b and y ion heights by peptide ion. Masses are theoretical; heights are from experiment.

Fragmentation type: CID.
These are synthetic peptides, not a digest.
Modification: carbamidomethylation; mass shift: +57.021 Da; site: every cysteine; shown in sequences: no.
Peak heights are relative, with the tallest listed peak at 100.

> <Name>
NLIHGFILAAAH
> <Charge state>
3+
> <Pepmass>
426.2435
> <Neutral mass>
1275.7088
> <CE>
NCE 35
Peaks
156.077 | 4 y1; 185.098 | 4 y4++; 227.114 | 4 y2; 228.134 | 16 b2; 241.640 | 28 y5++; 298.151 | 21 y3;
341.218 | 6 b3; 369.188 | 50 y4; 398.229 | 25 b7++; 400.227 | 1 y8++; 454.771 | 22 b8++; 468.756 | 4 y9++;
482.272 | 47 y5; 490.290 | 10 b9++; 525.298 | 100 y10++; 525.808 | 78 b10++; 581.840 | 7 y11++; 595.356 | 4 y6;
682.367 | 9 b6; 795.451 | 17 b7; 799.446 | 2 y8; 908.535 | 1 b8
//

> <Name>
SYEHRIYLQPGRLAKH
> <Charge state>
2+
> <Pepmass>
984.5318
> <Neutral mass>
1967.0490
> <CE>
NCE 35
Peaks
624.394 | 1 y5; 673.305 | 2 b5; 726.433 | 17 y12++; 750.889 | 6 b12++; 778.468 | 5 y7; 786.389 | 3 b6;
794.963 | 40 y13++; 842.950 | 5 b14++; 859.484 | 1 y14++; 906.997 | 100 b15++; 949.453 | 2 b7; 1019.611 | 1 y9;
1062.537 | 2 b8; 1182.674 | 3 y10; 1190.595 | 10 b9; 1295.758 | 4 y11
//

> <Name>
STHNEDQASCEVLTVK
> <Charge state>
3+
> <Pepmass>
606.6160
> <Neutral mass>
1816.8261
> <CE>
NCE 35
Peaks
189.087 | 1 b2; 230.660 | 1 y4++; 246.181 | 12 y2; 326.146 | 2 b3; 342.633 | 5 b6++; 347.229 | 61 y3;
406.662 | 15 b7++; 424.731 | 43 y7++; 440.189 | 3 b4; 442.181 | 59 b8++; 460.313 | 55 y4; 468.247 | 100 y8++;
485.697 | 62 b9++; 503.766 | 27 y9++; 559.381 | 41 y5; 565.712 | 17 b10++; 567.795 | 13 y10++; 569.231 | 18 b5;
625.308 | 3 y11++; 630.233 | 26 b11++; 679.768 | 32 b12++; 684.258 | 18 b6; 688.424 | 64 y6; 689.830 | 20 y12++;
736.310 | 86 b13++; 746.851 | 5 y13++; 786.833 | 37 b14++; 812.317 | 26 b7; 815.380 | 5 y14++; 836.368 | 41 b15++;
848.455 | 77 y7; 865.904 | 4 y15++; 883.354 | 46 b8; 935.487 | 80 y8; 970.386 | 15 b9; 1006.524 | 20 y9;
1130.417 | 1 b10
//

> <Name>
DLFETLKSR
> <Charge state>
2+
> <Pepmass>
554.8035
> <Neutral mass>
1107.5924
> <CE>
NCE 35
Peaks
175.119 | 6 y1; 229.118 | 19 b2; 252.169 | 1 y4++; 262.151 | 8 y2; 302.692 | 6 y5++; 367.214 | 9 y6++;
376.187 | 10 b3; 390.246 | 15 y3; 424.232 | 6 b7++; 440.748 | 56 y7++; 467.748 | 4 b8++; 497.290 | 100 y8++;
503.330 | 15 y4; 505.229 | 8 b4; 604.378 | 52 y5; 606.277 | 6 b5; 719.361 | 4 b6; 733.420 | 36 y6;
847.456 | 4 b7; 880.489 | 30 y7; 934.488 | 5 b8
//

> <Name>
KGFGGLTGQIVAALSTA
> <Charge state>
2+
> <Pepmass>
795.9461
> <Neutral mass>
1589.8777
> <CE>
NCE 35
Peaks
278.135 | 3 y3; 391.219 | 2 y4; 462.256 | 4 y5; 529.803 | 1 b11++; 533.293 | 8 y6; 560.319 | 5 b6;
565.322 | 8 b12++; 600.840 | 60 b13++; 632.361 | 5 y7; 657.382 | 100 b14++; 661.367 | 8 b7; 700.898 | 52 b15++;
718.388 | 3 b8; 745.445 | 4 y8; 751.422 | 23 b16++; 846.447 | 7 b9; 930.525 | 4 y10; 959.531 | 12 b10;
1031.573 | 3 y11; 1058.599 | 28 b11; 1129.636 | 20 b12; 1200.674 | 24 b13; 1201.679 | 12 y13; 1258.700 | 1 y14;
1313.758 | 22 b14; 1400.790 | 3 b15
//

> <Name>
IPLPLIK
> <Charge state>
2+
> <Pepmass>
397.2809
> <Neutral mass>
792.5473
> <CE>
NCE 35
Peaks
211.144 | 7 b2; 292.213 | 2 y5++; 324.228 | 2 b3; 340.739 | 100 y6++; 470.334 | 6 y4; 583.418 | 15 y5;
647.449 | 2 b6; 680.471 | 36 y6
//

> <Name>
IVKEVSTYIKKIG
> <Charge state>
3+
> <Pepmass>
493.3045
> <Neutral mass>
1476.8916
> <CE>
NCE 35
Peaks
189.123 | 2 y2; 213.160 | 8 b2; 279.702 | 3 y5++; 317.218 | 5 y3; 341.255 | 1 b3; 361.234 | 6 y6++;
379.226 | 1 b7++; 411.758 | 4 y7++; 445.313 | 11 y4; 455.274 | 30 y8++; 460.758 | 3 b8++; 470.297 | 7 b4;
504.808 | 7 y9++; 517.300 | 1 b9++; 558.397 | 9 y5; 569.366 | 40 b5; 633.377 | 100 y11++; 645.395 | 9 b11++;
656.398 | 2 b6; 682.911 | 37 y12++; 701.937 | 1 b12++; 721.461 | 4 y6; 757.445 | 3 b7; 822.508 | 2 y7;
909.540 | 2 y8; 920.509 | 2 b8; 1008.609 | 1 y9; 1137.651 | 1 y10
//

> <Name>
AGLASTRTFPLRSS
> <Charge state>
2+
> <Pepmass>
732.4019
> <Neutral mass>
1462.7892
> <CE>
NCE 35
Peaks
242.150 | 9 b3; 313.187 | 6 b4; 329.188 | 1 b7++; 349.183 | 7 y3; 379.711 | 1 b8++; 400.219 | 2 b5;
462.267 | 3 y4; 482.272 | 5 y8++; 501.267 | 3 b6; 532.796 | 10 y9++; 558.314 | 5 b11++; 559.320 | 63 y5;
576.312 | 9 y10++; 611.831 | 8 y11++; 636.365 | 100 b12++; 657.368 | 37 b7; 668.373 | 9 y12++; 679.881 | 41 b13++;
696.883 | 9 y13++; 706.388 | 40 y6; 758.416 | 13 b8; 807.436 | 66 y7; 905.484 | 91 b9; 1002.537 | 5 b10;
1115.621 | 30 b11; 1151.617 | 2 y10
//

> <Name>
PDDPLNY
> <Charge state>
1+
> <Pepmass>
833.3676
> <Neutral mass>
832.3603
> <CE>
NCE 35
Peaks
296.124 | 7 y2; 328.114 | 20 b3; 409.208 | 1 y3; 425.167 | 7 b4; 506.261 | 63 y4; 538.251 | 34 b5;
621.288 | 16 y5; 652.294 | 100 b6
//

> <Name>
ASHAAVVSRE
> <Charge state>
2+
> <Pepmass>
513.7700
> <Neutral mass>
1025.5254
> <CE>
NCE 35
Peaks
296.135 | 17 b3; 304.162 | 4 y2; 367.172 | 22 b4; 391.194 | 13 y3; 434.735 | 100 y8++; 438.210 | 18 b5;
440.243 | 32 b9++; 478.251 | 9 y9++; 490.262 | 30 y4; 537.278 | 16 b6; 589.330 | 31 y5; 636.346 | 9 b7;
660.367 | 61 y6; 723.378 | 3 b8; 731.405 | 45 y7; 868.464 | 1 y8; 879.480 | 1 b9
//

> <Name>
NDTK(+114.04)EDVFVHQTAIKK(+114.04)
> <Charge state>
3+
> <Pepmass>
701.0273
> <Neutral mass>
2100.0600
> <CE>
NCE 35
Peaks
230.077 | 8 b2; 251.671 | 2 y3++; 261.156 | 18 y1; 331.125 | 6 b3; 389.251 | 17 y2; 401.743 | 5 y6++;
470.272 | 44 y7++; 502.335 | 9 y3; 519.806 | 18 y8++; 532.238 | 3 b8++; 573.372 | 26 y4; 581.772 | 3 b9++;
593.341 | 38 y9++; 642.875 | 100 y10++; 650.302 | 24 b10++; 674.420 | 52 y5; 714.331 | 5 b11++; 764.910 | 77 y12++;
800.374 | 14 b13++; 802.478 | 23 y6; 817.332 | 18 b6; 856.916 | 14 b14++; 885.979 | 91 y13++; 916.401 | 14 b7;
920.963 | 9 b15++; 936.502 | 58 y14++; 939.537 | 15 y7; 994.016 | 9 y15++; 1038.605 | 3 y8; 1063.469 | 3 b8;
1162.537 | 8 b9; 1185.674 | 2 y9; 1299.596 | 2 b10
//

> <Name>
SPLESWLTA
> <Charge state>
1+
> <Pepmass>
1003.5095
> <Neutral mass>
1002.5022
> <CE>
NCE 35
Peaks
298.176 | 2 b3; 427.219 | 12 b4; 490.266 | 2 y4; 514.251 | 4 b5; 700.330 | 34 b6; 706.341 | 2 y6;
813.414 | 100 b7; 914.462 | 47 b8
//